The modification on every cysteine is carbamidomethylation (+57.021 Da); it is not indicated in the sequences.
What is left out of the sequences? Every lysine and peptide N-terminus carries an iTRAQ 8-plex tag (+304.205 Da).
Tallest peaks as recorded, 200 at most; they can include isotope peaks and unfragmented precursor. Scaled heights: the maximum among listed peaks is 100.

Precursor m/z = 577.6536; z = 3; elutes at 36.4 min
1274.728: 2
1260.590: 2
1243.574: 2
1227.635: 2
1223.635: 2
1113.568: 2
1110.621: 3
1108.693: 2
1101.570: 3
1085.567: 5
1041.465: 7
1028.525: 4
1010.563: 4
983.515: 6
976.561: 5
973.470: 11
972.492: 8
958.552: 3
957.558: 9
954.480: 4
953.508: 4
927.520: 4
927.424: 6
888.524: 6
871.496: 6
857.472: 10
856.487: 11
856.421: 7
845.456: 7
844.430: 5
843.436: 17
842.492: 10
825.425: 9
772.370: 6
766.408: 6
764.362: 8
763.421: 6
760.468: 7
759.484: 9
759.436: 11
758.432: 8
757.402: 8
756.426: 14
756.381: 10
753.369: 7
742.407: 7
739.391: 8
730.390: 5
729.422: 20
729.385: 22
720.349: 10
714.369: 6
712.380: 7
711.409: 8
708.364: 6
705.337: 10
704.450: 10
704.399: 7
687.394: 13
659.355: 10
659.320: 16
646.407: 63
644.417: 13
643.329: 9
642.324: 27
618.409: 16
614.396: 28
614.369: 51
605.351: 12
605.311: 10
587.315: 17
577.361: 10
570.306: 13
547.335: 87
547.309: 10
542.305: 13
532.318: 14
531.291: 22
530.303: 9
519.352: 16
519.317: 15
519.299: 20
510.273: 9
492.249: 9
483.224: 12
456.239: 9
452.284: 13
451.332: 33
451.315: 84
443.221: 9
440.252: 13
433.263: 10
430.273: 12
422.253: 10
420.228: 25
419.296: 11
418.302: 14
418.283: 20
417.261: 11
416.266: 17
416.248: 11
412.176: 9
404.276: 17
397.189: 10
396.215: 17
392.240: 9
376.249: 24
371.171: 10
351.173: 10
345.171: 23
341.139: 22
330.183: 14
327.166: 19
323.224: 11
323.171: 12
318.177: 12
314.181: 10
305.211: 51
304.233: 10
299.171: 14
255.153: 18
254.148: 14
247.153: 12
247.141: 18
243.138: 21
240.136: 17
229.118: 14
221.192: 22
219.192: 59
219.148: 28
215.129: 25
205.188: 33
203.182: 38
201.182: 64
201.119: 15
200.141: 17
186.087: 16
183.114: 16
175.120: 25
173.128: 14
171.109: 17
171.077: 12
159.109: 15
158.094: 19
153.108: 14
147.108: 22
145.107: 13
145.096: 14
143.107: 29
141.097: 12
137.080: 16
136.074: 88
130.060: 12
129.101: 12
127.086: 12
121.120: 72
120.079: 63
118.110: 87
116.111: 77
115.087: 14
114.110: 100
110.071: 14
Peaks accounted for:
175.120: y1
416.266: y4
531.291: y5
659.355: y6
330.183: y6²⁺
843.436: y8
972.492: y9
1085.567: y10
418.302: b1
547.335: b2
646.407: b3
759.484: b4
888.524: b5
158.094: y1-NH3
642.324: y6-NH3
739.391: y7-NH3
825.425: y8-H2O
954.480: y9-H2O
957.558: b6-H2O
519.352: a2
618.409: a3
114.110: tag reporter
116.111: tag reporter
118.110: tag reporter
121.120: tag reporter
643.329: y6-NH3 iso1
958.552: b6-H2O iso1
Sequences that fit: {"LEVLESPQDAAVR": "confident, 99%"}
PTMs: only the fixed ones
Monoisotopic mass: 1729.9517 Da
Mass error: -7.4 ppm
Share of listed intensity explained: 27%
Cleavages seen: 9 of 12
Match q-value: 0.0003
Taxon: Felis catus
Observed mass: 1729.939 Da
Order not fixed by the main ion series: S6-P7, A10-V12

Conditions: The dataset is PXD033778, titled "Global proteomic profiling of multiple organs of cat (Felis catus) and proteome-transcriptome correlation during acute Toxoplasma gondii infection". Source species: Felis catus. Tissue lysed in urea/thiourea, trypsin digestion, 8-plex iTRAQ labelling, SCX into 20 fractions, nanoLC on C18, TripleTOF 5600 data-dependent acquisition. Sample conditions: time: 7 days post-infection. Enzyme: trypsin. Mass spectrometer used: TripleTOF 5600.